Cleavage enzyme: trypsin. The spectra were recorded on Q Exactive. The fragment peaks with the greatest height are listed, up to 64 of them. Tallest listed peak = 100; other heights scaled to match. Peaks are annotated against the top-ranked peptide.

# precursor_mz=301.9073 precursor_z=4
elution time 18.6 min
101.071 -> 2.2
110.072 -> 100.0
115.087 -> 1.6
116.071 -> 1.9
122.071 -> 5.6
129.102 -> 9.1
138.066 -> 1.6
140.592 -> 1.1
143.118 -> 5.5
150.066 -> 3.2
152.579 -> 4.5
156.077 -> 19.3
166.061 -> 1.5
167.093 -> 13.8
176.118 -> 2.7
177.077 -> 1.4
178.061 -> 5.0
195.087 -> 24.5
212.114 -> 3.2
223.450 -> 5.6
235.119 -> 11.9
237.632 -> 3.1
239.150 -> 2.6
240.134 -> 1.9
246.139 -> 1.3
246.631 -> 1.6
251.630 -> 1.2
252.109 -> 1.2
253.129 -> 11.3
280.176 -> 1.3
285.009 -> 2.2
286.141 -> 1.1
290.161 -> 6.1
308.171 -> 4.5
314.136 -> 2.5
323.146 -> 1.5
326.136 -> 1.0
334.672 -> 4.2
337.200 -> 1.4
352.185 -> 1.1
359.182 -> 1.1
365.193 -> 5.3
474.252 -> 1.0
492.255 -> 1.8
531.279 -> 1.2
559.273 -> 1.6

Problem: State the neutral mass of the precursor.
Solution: With 1.00728 as the proton mass, (m/z − 1.00728) × 4 = 1203.600 Da.

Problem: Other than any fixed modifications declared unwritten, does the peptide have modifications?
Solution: Modifications to report: none.

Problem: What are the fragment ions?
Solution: 156.077 = y1, 253.129 = y2, 352.185 = y6^2, 195.087 = b2, 308.171 = b3, 365.193 = b4, 251.630 = b5^2, 559.273 = b6, 138.066 = y1-H2O, 235.119 = y2-H2O, 492.255 = y4-NH3, 246.631 = y4-NH3^2, 177.077 = b2-H2O, 290.161 = b3-H2O, 167.093 = a2, 280.176 = a3, 337.200 = a4, 531.279 = a6, 252.109 = internal-GHG, 323.146 = internal-GHQ, 101.071 = Imm-Q, 110.072 = Imm-H

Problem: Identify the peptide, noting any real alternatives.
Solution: HGLGHGHQKPH, secure, 99%

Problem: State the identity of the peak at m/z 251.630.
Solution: That's b5^2 at m/z 251.630, in other words the first 5 residues (HGLGH), charge 2+.

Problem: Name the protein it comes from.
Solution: Kininogen-1 (Kng1, O08677), residues 456 to 466; number of other genes with the same peptide: 1.

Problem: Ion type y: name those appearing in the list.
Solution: y1, y2 and y6.